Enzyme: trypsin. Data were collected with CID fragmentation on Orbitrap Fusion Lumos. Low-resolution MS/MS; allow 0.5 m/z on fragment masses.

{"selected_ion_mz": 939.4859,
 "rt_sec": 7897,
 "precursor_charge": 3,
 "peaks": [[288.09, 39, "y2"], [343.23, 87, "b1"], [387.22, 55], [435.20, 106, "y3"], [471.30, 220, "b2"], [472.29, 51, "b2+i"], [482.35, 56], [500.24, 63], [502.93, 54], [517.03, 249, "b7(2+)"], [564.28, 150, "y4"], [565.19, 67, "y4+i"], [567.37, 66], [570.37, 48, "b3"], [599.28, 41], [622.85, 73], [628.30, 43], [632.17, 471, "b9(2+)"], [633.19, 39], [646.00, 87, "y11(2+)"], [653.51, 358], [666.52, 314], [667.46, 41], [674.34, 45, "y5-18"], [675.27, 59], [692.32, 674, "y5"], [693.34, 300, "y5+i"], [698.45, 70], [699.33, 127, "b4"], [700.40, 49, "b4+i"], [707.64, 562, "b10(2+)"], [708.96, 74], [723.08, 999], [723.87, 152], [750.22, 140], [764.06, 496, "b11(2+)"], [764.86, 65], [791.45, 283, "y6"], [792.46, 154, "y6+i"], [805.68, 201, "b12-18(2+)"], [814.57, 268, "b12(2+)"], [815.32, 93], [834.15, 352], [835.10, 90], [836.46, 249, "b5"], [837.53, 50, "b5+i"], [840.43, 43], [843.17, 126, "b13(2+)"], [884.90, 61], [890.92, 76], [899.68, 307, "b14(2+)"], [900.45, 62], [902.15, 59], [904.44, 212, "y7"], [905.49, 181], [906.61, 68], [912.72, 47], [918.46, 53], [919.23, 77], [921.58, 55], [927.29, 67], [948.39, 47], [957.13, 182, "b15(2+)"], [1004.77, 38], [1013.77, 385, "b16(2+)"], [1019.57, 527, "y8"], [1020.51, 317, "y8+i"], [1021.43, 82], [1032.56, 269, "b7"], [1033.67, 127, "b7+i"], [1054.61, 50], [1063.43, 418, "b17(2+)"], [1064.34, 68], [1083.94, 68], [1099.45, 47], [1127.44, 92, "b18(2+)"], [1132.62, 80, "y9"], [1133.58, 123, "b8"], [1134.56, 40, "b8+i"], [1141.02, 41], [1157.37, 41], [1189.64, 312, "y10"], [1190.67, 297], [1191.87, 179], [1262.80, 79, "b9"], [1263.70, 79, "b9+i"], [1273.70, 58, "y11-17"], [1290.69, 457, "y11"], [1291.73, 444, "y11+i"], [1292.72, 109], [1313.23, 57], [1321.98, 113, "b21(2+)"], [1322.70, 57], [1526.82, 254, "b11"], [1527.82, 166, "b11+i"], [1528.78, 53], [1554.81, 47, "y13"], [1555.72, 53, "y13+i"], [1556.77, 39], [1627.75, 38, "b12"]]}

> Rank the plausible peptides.
[+229.1629]-LQVEHPVTEC[+47.9847]ITGLDLVQEM[+15.9949]IR - 90%